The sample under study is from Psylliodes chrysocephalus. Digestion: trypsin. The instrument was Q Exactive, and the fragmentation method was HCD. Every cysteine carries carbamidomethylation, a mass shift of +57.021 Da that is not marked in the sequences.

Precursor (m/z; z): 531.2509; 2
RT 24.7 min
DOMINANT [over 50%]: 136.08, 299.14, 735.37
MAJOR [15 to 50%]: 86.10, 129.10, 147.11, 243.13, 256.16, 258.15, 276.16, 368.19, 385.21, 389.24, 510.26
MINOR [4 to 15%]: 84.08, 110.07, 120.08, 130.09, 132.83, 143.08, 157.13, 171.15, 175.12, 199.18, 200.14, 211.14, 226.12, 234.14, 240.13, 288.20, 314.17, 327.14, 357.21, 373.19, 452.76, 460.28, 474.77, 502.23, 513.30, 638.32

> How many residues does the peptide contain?
It has 8 residues.

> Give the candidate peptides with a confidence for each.
YYPQFESK
Estimated confidence: very high

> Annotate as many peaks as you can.
Imm-K-NH3 (84.08); Imm-F (120.08); y1-H2O (129.10); y1-NH3 (130.09); Imm-Y (136.08); y1 (147.11); int(PQ) (226.12); y2 (234.14); a2 (299.14); b2 (327.14); y6++ (368.19); int(PQF) (373.19); int(PQFE) (502.23); y4 (510.26); y5 (638.32); y6 (735.37)